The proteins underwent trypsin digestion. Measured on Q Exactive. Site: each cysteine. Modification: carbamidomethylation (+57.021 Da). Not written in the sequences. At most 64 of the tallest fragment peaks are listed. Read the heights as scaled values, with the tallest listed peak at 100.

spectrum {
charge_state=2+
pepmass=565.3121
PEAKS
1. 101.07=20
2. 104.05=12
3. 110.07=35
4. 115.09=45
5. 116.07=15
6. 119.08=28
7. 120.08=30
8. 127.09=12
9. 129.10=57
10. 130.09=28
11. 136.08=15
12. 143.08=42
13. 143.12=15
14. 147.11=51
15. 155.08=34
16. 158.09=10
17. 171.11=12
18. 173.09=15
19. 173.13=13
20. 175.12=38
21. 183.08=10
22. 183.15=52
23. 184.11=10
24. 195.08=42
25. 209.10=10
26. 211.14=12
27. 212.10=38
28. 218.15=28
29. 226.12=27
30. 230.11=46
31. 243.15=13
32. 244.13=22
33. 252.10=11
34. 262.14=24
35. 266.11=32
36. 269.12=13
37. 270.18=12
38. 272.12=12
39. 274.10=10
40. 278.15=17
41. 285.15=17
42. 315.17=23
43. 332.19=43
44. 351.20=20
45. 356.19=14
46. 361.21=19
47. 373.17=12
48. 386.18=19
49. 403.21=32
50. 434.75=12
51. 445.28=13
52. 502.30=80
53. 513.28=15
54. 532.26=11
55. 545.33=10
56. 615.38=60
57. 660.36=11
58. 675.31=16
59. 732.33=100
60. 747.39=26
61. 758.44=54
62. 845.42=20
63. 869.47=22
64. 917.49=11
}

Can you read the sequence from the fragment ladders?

The precursor appears at m/z 565.3121 with charge 2+; its neutral mass is 1128.610 Da.

From a start of water plus a proton (19.018), the y ions read from the C-terminal end:
y1 147.11: +128.09 = K
y2 218.15: +71.04 = A
y3 332.19: +114.04 = N
y4 445.28: +113.09 = L/I
y5 502.30: +57.02 = G
y6 615.38: +113.08 = L/I
y7 758.44: +143.06 = E(+14.02)
Remaining mass between the last y ion and MH+: 371.18 = a stretch that the mass alone does not identify

In the b series, reading runs from the N-terminus and begins at a proton (1.007):
b2 143.08: +142.07 = tentatively A + A
b3 244.13: +101.05 = T

From b 244.13, y 758.44 and the neutral mass: 128.05 = Q

That gives <gap 142.07>TQE(+14.02)LGLNAK; these steps do not settle the rest. Each L may be isoleucine.

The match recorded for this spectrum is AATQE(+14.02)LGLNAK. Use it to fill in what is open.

- AA: calculated 142.074, observed 142.07
Its calculated mass is 1128.614 Da, and the precursor gives 1128.610.

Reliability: 90%
Annotation:
- 147.11: y1
- 218.15: y2
- 332.19: y3
- 445.28: y4
- 502.30: y5
- 615.38: y6
- 758.44: y7
- 143.08: b2
- 244.13: b3
- 129.10: y1-H2O
- 130.09: y1-NH3
- 315.17: y3-NH3
- 869.47: y8-NH3
- 434.75: y8-H2O 2+
- 226.12: b3-H2O
- 115.09: a2
- 285.15: int(GLN)
- 356.19: int(GLNA)
- 373.17: int(TQE(+14.02))
- 101.07: imm. Q